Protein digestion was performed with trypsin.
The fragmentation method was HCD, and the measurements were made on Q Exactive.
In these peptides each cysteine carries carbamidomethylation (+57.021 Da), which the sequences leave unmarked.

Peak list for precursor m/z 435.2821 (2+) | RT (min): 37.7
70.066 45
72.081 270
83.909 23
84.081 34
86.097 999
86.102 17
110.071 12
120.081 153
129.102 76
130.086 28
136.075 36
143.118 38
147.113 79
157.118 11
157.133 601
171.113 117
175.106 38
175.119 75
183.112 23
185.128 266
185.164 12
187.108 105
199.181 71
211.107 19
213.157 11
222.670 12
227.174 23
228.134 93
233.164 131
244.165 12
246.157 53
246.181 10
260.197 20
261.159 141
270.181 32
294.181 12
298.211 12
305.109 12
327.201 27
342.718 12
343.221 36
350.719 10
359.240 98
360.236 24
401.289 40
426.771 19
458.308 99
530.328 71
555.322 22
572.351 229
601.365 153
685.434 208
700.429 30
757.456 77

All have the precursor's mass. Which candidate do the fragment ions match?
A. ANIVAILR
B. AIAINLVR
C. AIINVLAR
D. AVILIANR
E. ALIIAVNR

The answer is AIINVLAR, option C. Match counts for b and y ions: 2 for A, 4 for B, 9 for C, 2 for D and 6 for E.

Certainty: 99%
Explained peaks: {"y1": 175.119, "y2": 246.157, "y3": 359.240, "y4": 458.308, "y5": 572.351, "y6": 685.434, "y6^2": 343.221, "b2": 185.128, "b3": 298.211, "y5-NH3": 555.322, "a2": 157.133, "precursor-NH3^2": 426.771, "VL-CO internal": 185.164, "II-CO internal": 199.181, "VL internal": 213.157, "II internal": 227.174, "IN internal": 228.134, "INV internal": 327.201, "Imm-V": 72.081, "Imm-L/I": 86.097}
Probably mixed in: LGVAELIR/2 at m/z 435.77, with b2 171.113, b3 270.181, y3 401.289, y4 530.328, y5 601.365, y7 757.456